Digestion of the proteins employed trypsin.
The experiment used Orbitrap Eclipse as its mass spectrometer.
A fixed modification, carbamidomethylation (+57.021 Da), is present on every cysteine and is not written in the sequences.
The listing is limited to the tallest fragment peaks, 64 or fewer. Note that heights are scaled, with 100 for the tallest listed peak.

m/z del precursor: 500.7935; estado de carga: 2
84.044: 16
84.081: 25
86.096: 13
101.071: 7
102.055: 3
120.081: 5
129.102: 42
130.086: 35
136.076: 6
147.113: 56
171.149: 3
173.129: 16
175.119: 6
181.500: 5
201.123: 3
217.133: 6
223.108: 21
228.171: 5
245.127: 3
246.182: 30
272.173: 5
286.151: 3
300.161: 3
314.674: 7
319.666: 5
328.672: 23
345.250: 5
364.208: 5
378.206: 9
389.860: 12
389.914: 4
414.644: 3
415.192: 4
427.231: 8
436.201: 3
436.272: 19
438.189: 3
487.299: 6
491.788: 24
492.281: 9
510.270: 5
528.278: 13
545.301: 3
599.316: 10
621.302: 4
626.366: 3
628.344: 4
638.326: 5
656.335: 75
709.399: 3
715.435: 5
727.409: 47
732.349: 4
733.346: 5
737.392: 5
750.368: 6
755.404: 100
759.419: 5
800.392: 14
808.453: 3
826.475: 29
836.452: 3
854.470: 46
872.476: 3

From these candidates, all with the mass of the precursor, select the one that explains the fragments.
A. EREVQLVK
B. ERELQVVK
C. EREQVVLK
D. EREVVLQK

B. Matched b and y ions stand at 9 for A, 13 for B, 6 for C and 6 for D.

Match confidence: 99%
Fragment annotation: 84.04 (immonium E-H2O), 84.08 (immonium K-NH3), 86.10 (immonium L/I), 101.07 (immonium Q), 102.06 (a(1)), 129.10 (y(1)-H2O), 130.09 (y(1)-NH3), 147.11 (y(1)), 228.17 (y(2)-H2O), 246.18 (y(2)), 286.15 (b(2)), 319.67 (b(5)-H2O++), 328.67 (b(5)++), 345.25 (y(3)), 378.21 (b(6)++), 415.19 (b(3)), 436.27 (y(7)++), 491.79 (p-H2O++), 492.28 (p-NH3++), 510.27 (b(4)-H2O), 528.28 (b(4)), 628.34 (a(5)), 638.33 (b(5)-H2O), 656.34 (b(5)), 715.44 (y(6)), 727.41 (a(6)), 737.39 (b(6)-H2O), 755.40 (b(6)), 826.48 (a(7)), 854.47 (b(7))